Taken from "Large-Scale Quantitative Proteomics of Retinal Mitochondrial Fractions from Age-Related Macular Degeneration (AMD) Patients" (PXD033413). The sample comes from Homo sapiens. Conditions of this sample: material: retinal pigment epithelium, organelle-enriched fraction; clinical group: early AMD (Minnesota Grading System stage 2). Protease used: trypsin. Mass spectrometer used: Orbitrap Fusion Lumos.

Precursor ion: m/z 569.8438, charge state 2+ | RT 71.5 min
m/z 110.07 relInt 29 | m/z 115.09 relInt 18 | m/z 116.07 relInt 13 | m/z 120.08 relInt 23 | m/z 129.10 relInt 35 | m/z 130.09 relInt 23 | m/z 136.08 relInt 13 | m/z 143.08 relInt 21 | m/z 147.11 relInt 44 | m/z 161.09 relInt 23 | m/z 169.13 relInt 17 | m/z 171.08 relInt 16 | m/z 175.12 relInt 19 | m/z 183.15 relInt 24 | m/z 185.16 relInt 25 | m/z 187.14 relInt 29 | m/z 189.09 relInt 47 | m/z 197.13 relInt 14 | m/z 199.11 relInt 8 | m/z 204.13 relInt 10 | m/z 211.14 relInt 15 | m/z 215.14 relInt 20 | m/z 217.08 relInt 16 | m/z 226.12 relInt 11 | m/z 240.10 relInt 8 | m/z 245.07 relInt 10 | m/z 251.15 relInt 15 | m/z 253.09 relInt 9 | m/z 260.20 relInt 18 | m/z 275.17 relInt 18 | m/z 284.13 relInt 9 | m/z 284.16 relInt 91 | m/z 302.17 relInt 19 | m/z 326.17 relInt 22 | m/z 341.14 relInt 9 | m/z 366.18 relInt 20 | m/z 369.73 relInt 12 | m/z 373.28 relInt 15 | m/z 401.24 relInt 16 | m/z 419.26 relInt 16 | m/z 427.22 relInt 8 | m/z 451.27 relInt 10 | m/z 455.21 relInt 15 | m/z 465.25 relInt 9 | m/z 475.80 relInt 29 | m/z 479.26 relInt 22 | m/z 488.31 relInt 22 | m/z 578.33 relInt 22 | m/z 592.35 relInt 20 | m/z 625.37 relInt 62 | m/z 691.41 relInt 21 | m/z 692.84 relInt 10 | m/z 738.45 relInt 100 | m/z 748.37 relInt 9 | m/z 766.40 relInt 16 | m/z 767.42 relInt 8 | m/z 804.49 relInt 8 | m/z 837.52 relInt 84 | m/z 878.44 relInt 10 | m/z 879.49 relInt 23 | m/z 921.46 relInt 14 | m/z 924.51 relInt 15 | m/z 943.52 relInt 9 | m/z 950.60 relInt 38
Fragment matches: 147.11 [y1+] | 260.20 [y2+] | 373.28 [y3+] | 488.31 [y4+] | 625.37 [y5+] | 738.45 [y6+] | 369.73 [y6++] | 837.52 [y7+] | 419.26 [y7++] | 950.60 [y8+] | 475.80 [y8++] | 189.09 [b2+] | 302.17 [b3+] | 401.24 [b4+] | 766.40 [b7+] | 879.49 [b8+] | 129.10 [y1-H2O+] | 130.09 [y1-NH3+] | 171.08 [b2-H2O+] | 284.16 [b3-H2O+] | 161.09 [a2+] | 187.14 [TL-CO internal] | 197.13 [TL-H2O internal] | 215.14 [TL internal] | 251.15 [LH internal] | 253.09 [HD internal] | 366.18 [LHD internal] | 479.26 [LHDL internal] | 110.07 [imm. H]
Sequences that fit: {"STLVLHDLLK": 0.99}
Chemical formula: C52H91N13O15 | Calculated mass: 1137.6758 Da | Precursor mass error: -2.4 ppm | Cleavages seen: 8 of 9 | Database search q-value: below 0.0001